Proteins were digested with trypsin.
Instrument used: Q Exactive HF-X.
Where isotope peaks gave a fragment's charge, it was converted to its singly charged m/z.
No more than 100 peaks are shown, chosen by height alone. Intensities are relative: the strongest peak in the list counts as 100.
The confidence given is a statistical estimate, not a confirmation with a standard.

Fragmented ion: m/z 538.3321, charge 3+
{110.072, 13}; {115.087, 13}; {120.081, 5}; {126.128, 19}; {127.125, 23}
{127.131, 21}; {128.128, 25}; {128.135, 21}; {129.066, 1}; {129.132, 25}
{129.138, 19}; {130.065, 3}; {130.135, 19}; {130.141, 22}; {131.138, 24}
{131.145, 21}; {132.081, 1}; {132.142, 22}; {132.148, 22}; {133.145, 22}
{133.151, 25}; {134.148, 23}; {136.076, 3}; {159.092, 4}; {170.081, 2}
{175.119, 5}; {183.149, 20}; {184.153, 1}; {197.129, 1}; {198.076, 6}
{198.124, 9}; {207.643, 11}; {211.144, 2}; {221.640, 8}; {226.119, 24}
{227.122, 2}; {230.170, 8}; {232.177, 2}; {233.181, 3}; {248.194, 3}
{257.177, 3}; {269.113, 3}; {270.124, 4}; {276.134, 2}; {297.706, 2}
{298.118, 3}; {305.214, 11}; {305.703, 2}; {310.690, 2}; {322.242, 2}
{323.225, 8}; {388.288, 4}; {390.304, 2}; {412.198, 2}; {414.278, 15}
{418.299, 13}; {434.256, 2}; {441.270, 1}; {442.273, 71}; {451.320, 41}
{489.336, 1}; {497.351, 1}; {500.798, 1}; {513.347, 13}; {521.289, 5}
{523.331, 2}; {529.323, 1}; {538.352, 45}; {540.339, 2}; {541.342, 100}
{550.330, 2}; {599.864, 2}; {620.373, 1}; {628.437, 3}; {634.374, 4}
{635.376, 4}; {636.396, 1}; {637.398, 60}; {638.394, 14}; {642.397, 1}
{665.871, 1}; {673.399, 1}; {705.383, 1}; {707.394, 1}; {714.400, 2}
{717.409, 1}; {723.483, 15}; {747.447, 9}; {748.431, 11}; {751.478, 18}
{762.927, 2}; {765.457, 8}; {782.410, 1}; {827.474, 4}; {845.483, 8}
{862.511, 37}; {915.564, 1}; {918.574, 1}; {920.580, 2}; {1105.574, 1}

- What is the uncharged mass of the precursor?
  From (m/z − 1.00728) × 3 we get 1611.974 Da.

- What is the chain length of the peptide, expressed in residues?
  A total of 8 residues.

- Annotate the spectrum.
  b2 (541.342), b1 (442.273), y2 (637.398), y1 (451.320), y4 (862.511), reporter (128.128), reporter (129.132), reporter (133.151), int PQ (226.119), reporter (131.138), reporter (134.148), reporter (127.125), reporter (132.148), reporter (130.141), reporter (132.142), reporter (133.145), reporter (128.135), reporter (131.145), reporter (127.131), int PI-CO (183.149), reporter (129.138), reporter (130.135), reporter (126.128), b4 (751.478), a1 (414.278), a4 (723.483), a2 (513.347), H immonium (110.072), cleaved tag (305.214), y3-NH3 (748.431), int PQ-CO (198.124), y3-H2O (747.447), y4-NH3 (845.483), b1++ (221.640), y3 (765.457), W immonium (159.092), int PI (211.144), int PQ M+1 (227.122), int PQW (412.198), b2-H2O (523.331), int PI-CO M+1 (184.153), int VP (197.129)

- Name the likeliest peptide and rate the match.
  [TMTpro]-HVPIPQWK[TMTpro] (near certain, 99%)

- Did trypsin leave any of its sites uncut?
  None were missed.

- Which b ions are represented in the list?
  b1, b2 and b4.

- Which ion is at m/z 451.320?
  m/z 451.320: y1, the last residue (K), charge 1+.